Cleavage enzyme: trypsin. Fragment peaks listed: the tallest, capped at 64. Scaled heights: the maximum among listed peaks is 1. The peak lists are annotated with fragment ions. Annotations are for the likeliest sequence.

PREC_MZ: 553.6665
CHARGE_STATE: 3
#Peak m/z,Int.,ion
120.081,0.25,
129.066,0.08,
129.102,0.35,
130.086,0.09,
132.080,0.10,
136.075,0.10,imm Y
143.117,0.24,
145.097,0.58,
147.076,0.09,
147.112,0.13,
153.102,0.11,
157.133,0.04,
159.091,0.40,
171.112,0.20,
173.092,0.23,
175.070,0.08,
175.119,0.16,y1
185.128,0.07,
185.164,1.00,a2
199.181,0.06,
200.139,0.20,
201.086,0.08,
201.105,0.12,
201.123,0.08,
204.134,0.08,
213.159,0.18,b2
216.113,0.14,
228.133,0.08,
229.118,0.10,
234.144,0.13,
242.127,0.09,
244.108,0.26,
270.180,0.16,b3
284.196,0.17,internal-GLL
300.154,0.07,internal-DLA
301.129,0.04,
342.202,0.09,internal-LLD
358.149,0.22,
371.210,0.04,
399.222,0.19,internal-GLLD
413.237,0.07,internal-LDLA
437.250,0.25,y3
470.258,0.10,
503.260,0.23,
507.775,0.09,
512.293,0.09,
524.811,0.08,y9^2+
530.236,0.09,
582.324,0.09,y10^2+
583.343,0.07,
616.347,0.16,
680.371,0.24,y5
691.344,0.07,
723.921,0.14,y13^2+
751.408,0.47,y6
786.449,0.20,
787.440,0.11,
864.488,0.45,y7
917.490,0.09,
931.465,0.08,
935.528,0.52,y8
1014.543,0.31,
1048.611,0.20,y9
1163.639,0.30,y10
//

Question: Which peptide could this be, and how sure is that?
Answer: LVGLLDLALAKDYVR (99%)